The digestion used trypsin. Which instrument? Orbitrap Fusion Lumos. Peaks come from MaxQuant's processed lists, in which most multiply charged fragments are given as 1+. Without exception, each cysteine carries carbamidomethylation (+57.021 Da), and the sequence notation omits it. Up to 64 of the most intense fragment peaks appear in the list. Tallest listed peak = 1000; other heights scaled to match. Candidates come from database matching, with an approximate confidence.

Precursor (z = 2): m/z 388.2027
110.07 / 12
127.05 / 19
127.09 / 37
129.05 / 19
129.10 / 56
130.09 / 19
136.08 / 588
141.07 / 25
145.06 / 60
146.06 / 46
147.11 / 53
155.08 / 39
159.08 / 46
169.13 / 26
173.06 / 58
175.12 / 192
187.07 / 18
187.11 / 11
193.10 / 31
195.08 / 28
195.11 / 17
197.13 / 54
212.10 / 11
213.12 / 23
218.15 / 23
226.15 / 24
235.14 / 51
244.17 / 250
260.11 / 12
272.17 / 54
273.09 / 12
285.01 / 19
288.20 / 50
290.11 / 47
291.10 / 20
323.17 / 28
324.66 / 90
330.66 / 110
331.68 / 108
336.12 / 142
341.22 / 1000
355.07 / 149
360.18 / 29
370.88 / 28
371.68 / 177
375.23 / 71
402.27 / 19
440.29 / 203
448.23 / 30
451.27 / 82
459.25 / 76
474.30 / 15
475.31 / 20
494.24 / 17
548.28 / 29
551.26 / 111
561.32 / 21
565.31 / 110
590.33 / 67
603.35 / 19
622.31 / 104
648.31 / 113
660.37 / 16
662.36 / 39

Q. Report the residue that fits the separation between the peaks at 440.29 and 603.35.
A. Spacing 163.06 -> tyrosine (Y), residue mass 163.06.

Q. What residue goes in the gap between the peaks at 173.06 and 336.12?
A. Peak-to-peak difference 163.06; matches tyrosine (Y), residue mass 163.06.

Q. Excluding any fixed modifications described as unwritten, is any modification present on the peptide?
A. The answer is no.

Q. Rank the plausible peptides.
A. DGYVPPK [very strong]

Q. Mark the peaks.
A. 341.22 (y3) | 136.08 (imm(Y)) | 244.17 (y2) | 440.29 (y4) | 336.12 (b3) | 145.06 (a2) | 173.06 (b2) | 129.10 (y1-18) | 197.13 (int. VP) | 147.11 (y1) | 169.13 (int. VP-28) | 226.15 (y2-18) | 603.35 (y5) | 130.09 (y1-17) | 195.11 (int. PP) | 660.37 (y6)

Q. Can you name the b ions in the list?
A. b2 and b3.

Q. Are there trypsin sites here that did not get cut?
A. The peptide contains none.

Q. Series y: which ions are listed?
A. y1, y2, y3, y4, y5 and y6.